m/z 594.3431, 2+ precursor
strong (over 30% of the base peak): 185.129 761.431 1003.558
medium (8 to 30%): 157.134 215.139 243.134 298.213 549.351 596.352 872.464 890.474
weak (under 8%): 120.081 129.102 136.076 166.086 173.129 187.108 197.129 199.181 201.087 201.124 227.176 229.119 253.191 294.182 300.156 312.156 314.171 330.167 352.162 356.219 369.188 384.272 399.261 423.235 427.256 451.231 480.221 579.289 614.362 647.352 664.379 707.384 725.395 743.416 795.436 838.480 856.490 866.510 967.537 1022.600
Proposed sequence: ALLEPDRVKF
Reliability: secure, 99%
Other candidates: none in contention
PTMs: none | Formula: C55H90N14O15 | Calculated monoisotopic mass: 1186.6710 Da | Precursor error: +0.5 ppm | Intensity explained: 84% | Backbone bonds with an ion: 8 of 9 | Protein: Glucosidase 2 subunit beta (CELE_ZK1307.8, G5EC87) | Protein positions: 176-185 | Taxon: Caenorhabditis elegans | Order taken from the database: A1-L2
Assigned peaks: y1 (166.09), y2 (294.18), y4 (549.35), y5 (664.38), y6 (761.43), y7 (890.47), y8 (1003.56), b2 (185.13), b3 (298.21), b4 (427.26), b7 (795.44), b9 (1022.60), y5-NH3 (647.35), y6-H2O (743.42), y7-H2O (872.46), a2 (157.13), a4 (399.26), internal LL-CO (199.18), internal LE-CO (215.14), internal LL (227.18), internal LE (243.13), internal LLE (356.22), internal PDR (369.19), internal RVK (384.27), internal PDRVK (596.35), F immonium (120.08)

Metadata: Species sampled: Caenorhabditis elegans. Cleaved with chymotrypsin.